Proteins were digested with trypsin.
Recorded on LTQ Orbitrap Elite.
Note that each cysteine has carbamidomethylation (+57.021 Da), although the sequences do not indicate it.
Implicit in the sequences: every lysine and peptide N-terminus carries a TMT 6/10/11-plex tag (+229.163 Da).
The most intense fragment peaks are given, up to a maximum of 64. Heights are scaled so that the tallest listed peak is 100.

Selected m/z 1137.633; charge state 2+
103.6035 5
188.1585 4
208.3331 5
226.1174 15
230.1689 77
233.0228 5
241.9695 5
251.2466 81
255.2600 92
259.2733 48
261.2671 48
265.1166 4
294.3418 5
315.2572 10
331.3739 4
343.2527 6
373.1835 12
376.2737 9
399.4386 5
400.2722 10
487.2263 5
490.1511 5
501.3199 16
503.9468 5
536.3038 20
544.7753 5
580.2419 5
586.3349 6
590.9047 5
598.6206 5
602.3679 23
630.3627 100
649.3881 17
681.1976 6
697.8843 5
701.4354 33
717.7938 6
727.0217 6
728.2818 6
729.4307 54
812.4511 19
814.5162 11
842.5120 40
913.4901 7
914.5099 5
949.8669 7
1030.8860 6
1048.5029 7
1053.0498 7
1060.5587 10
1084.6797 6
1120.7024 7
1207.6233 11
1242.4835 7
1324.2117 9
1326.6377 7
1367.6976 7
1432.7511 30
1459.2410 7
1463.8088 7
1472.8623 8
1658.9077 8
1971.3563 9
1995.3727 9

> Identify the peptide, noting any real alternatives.
1) LGTEVLPQFFTYLCK (confidence 0.99)

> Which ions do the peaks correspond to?
tag ion at 230.1689, a1 at 315.2572, b1 at 343.2527, internal PQF at 373.1835, y1 at 376.2737, b2 at 400.2722, b3 at 501.3199, y2 at 536.3038, a4 at 602.3679, b4 at 630.3627, y3 at 649.3881, a5 at 701.4354, b5 at 729.4307, y4 at 812.4511, a6 at 814.5162, b6 at 842.5120, y5 at 913.4901, y6 at 1060.5587, y7 at 1207.6233, y9 at 1432.7511

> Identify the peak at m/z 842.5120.
Peak at m/z 842.5120, assigned b6: the first 6 residues (LGTEVL), charge 1+.

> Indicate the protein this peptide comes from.
Prostaglandin-H2 D-isomerase / glutathione transferase (MGAL_10B026013, A0A8B6DV09), residues 123 to 137.